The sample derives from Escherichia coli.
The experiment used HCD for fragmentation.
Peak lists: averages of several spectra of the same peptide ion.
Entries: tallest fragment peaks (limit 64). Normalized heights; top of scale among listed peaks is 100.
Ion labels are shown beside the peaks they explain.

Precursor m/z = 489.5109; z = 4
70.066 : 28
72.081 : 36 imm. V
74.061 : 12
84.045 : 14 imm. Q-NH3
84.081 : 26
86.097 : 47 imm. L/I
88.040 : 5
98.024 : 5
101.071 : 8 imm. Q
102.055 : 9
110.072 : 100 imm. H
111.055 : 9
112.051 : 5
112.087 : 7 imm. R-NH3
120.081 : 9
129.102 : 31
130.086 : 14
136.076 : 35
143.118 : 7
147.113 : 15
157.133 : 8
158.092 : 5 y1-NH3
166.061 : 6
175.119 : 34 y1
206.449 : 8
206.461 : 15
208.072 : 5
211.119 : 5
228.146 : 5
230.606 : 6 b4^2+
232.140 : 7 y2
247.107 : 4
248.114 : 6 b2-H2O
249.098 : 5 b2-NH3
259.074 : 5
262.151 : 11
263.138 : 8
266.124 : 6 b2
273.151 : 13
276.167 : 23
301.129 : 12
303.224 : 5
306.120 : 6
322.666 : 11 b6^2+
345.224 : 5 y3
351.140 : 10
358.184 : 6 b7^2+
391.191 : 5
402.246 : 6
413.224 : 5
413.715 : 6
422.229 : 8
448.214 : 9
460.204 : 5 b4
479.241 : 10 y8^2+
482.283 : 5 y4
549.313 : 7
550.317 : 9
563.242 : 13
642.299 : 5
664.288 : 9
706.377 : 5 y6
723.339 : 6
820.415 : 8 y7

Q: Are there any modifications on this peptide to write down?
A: No, none to report.

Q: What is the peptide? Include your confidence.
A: HQHGIAAVALHNSHHIGR 99%

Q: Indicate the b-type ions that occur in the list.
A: b2, b4, b6 and b7.